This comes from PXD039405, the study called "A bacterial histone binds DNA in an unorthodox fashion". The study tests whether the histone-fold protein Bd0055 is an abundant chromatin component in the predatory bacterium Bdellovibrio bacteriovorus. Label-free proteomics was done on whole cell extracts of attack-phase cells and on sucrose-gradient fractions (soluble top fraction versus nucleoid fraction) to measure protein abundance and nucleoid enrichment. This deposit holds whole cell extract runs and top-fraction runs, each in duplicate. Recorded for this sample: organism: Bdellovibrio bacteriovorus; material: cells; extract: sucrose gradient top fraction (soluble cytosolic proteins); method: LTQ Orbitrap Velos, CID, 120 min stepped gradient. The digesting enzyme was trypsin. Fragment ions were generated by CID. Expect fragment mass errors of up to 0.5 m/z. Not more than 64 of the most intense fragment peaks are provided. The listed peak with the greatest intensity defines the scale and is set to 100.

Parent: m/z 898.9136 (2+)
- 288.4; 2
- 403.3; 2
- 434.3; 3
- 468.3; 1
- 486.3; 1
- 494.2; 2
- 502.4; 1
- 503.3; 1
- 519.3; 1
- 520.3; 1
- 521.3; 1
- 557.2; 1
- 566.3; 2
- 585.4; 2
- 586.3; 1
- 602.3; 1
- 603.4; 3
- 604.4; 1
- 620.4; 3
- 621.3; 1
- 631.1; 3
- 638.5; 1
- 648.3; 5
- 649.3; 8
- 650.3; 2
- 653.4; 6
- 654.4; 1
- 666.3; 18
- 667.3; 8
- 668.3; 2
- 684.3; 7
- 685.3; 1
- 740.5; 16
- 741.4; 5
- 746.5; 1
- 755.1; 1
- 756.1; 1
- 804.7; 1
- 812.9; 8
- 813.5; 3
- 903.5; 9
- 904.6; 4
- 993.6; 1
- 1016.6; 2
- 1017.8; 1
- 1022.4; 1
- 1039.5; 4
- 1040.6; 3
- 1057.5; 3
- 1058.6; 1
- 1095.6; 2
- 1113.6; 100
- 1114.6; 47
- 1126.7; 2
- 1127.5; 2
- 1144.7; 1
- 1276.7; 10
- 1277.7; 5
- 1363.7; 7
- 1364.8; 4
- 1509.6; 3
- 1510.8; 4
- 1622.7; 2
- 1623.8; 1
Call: TANM[+15.9949]SYPIYSSYDIR (99%)
Modifications: oxidation on M4; Chemical formula: C79H117N19O27S; Theoretical neutral mass: 1795.8087 Da; Precursor mass error: +2.2 ppm; Intensity explained: 78%; Bond coverage: 12 of 14; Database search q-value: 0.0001; Protein match: Glutamate--cysteine ligase (B9G79_00885, A0A1Z3N419); Species: Bdellovibrio bacteriovorus; Observed mass: 1795.813 Da; Order taken from the database: T1-A2, P7-I8
What each peak is:
288.4 y2
403.3 y3
434.3 b4
566.3 y4
653.4 y5
654.4 y5 M+1
666.3 b6-H2O
684.3 b6
685.3 b6 M+1
740.5 y6
741.4 y6 M+1
812.9 y13^2+
903.5 y7
904.6 y7 M+1
1039.5 b9-H2O
1057.5 b9
1058.6 b9 M+1
1113.6 y9
1114.6 y9 M+1
1126.7 b10-H2O
1276.7 y10
1277.7 y10 M+1
1363.7 y11
1364.8 y11 M+1
1509.6 b13
1510.8 y12
1622.7 b14
1623.8 b14 M+1